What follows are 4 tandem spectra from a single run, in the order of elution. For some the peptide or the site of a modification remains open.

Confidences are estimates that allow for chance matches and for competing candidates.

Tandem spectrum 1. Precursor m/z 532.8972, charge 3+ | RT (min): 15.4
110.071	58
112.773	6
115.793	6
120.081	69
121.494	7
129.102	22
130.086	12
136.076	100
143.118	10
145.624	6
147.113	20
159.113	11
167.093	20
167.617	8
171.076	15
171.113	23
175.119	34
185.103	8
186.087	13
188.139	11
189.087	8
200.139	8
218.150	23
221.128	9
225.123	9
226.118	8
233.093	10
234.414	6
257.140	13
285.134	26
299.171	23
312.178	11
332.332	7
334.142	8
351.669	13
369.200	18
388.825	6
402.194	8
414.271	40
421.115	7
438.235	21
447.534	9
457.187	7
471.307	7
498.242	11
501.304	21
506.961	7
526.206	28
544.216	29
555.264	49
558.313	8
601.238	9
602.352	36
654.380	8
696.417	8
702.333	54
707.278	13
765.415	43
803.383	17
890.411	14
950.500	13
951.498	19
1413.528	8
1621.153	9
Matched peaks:
- y1, 175.119
- y2, 369.200
- y2^2+, 185.103
- y3, 498.242
- y4, 555.264
- y5, 702.333
- y5^2+, 351.669
- y6, 803.383
- y6^2+, 402.194
- y7, 890.411
- b2, 285.134
- b4, 457.187
- b5, 544.216
- b6, 707.278
- b5-H2O, 526.206
- a2, 257.140
- internal-ST-H2O, 171.076
- internal-ST, 189.087
- internal-FGE, 334.142
- Imm-H, 110.071
- Imm-F, 120.081
- Imm-Y, 136.076
Assignment: HFDGSYSTFGEH[+57.0215]R (70%)

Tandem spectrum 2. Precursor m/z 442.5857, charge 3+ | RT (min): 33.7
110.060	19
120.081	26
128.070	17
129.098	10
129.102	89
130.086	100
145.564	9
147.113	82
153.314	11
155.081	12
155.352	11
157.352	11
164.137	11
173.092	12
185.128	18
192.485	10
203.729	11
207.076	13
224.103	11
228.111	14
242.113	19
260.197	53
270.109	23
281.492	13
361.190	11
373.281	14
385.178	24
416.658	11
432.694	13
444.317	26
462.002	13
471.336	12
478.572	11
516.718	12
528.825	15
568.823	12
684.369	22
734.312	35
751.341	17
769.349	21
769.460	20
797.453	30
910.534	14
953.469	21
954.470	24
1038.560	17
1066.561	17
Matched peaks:
- y1, 147.113
- y2, 260.197
- y3, 373.281
- y4, 444.317
- y9^2+, 528.825
- b2, 270.109
- b6, 769.349
- b6^2+, 385.178
- b8, 953.469
- b9, 1066.561
- y1-H2O, 129.102
- y1-NH3, 130.086
- b6-H2O, 751.341
- a1, 128.070
- a2, 242.113
- a9, 1038.560
- internal-IA, 185.128
- b8 iso1, 954.470
Assignment: [+26.0157]-ENLDRDIALLK (90%)
Monoisotopic mass: 1324.7351 Da | Precursor mass error: +0.2 ppm | Cleavages seen: 6 of 10 | Organism: Bos taurus

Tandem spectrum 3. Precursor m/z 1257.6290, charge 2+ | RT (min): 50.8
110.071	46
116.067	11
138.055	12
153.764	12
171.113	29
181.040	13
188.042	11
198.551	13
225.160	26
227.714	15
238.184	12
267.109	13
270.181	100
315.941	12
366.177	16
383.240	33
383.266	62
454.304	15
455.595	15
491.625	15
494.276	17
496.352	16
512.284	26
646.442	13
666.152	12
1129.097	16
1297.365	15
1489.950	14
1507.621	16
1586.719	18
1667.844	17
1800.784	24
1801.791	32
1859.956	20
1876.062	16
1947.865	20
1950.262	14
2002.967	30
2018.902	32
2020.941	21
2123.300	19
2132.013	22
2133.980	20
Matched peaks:
- y3, 383.240
- y4, 512.284
- y14, 1800.784
- y15, 1947.865
- y16, 2018.902
- b2, 171.113
- b3, 270.181
- b4, 383.266
- b5, 496.352
- b17, 2002.967
- b18, 2132.013
- y4-H2O, 494.276
- internal-EH, 267.109
- internal-EHV, 366.177
- Imm-H, 110.071
- y14 iso1, 1801.791
Assignment: GLVLIAFSQYLQQC[+57.0215]PFDEHVK with a sodium ion in place of a proton (+21.982 Da); the site is not settled (40%)

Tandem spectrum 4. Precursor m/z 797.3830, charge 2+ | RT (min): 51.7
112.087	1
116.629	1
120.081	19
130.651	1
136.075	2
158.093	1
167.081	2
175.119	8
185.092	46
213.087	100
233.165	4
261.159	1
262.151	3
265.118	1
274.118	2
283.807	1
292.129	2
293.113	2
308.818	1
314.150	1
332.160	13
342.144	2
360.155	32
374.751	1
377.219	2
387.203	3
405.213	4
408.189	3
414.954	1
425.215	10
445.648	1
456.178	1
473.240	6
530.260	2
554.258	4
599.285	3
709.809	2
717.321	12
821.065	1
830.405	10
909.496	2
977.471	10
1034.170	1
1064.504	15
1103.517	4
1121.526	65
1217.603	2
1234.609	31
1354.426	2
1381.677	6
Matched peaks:
- y1, 175.119
- y2, 262.151
- y3, 425.215
- y4, 554.258
- y5, 717.321
- y6, 830.405
- y7, 977.471
- y8, 1064.504
- y9, 1121.526
- y10, 1234.609
- y11, 1381.677
- b2, 213.087
- b3, 360.155
- b4, 473.240
- b5, 530.260
- y1-NH3, 158.093
- y3-NH3, 408.189
- y9-H2O, 1103.517
- b3-H2O, 342.144
- b6-H2O, 599.285
- a2, 185.092
- a3, 332.160
- internal-FL-CO, 233.165
- internal-FL, 261.159
- internal-YE-CO, 265.118
- internal-GSF-H2O, 274.118
- internal-GSF, 292.129
- internal-YE, 293.113
- internal-FLGS, 405.213
- internal-YEY, 456.178
- Imm-R-NH3, 112.087
- Imm-F, 120.081
- Imm-Y, 136.075
Assignment: [+26.0157]-DAFLGSFLYEYSR (85%)
Monoisotopic mass: 1592.7511 Da | Precursor mass error: +0.2 ppm | Cleavages seen: 11 of 12 | Organism: Bos taurus

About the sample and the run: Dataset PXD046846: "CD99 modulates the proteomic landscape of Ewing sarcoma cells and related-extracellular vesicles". Biological source: Homo sapiens. The study asks how silencing of the surface molecule CD99 changes the proteome of Ewing sarcoma cells and their extracellular vesicles. Stable CD99-silenced (shRNA) and scrambled-control TC-71 cells were compared by label-free proteomics. This deposit holds the vesicle runs: two variants, each with two biological replicates injected twice. The sample: strain: TC-71; material: extracellular vesicles from cell culture medium; health: Ewing sarcoma; medium: IMDM with 10% vesicle-depleted fetal bovine serum; time: 24 h conditioning; extract: RIPA lysate, tryptic digest. Digestion was done with trypsin. Acquired on Q Exactive.